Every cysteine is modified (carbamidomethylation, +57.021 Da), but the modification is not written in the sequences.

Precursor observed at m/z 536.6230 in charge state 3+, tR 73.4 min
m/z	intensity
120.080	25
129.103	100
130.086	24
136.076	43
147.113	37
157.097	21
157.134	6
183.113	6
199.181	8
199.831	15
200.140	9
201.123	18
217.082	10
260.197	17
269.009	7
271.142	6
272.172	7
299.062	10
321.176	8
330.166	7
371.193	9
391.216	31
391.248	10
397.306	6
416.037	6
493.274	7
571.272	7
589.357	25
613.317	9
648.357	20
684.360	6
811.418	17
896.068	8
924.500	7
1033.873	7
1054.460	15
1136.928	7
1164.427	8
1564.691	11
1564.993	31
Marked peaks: y1 (147.113), y3 (321.176), y6 (648.357), y7 (811.418), y8 (924.500), b6 (571.272), b7 (684.360), y1-H2O (129.103), y1-NH3 (130.086), a2 (157.134), int(ADAI) (371.193), Imm-Y (136.076)
First choice: LAEADAILYLVDSSK (0.90)
Modifications: none
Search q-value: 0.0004
Protein: GTPase Era (era, A0A0B7GUH5)
Order taken from the database: L1-A6, L10-D12

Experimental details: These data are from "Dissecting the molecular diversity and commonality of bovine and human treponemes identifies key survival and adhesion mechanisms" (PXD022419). Recorded for this sample: organism: Treponema phagedenis; material: cell pellet. The peptides result from digestion with trypsin. Instrument: Q Exactive.